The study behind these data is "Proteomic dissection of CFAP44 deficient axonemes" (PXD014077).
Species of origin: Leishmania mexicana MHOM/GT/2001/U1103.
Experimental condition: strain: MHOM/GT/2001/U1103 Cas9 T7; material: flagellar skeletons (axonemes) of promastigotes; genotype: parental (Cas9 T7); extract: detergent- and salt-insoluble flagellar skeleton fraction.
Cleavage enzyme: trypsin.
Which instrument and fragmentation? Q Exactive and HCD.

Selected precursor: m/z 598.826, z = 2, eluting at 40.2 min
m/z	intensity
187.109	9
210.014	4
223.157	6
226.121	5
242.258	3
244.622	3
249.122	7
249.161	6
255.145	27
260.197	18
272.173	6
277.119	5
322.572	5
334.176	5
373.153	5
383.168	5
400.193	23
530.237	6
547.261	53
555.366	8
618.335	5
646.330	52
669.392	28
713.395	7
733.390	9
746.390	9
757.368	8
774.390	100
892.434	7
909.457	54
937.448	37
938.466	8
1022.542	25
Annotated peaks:
y2: 260.197
b3: 400.193
b4: 547.261
b5: 646.330
b6: 774.390
b7: 937.448
b3-NH3: 383.168
b4-NH3: 530.237
b6-NH3: 757.368
a5: 618.335
a6: 746.390
a7: 909.457
Assignment: RQDFVQYLK, probability 0.99
Chemical formula: C55H85N15O15; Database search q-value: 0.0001; Observed mass: 1195.637 Da; Order not fixed by the main ion series: R1-D3, L8-K9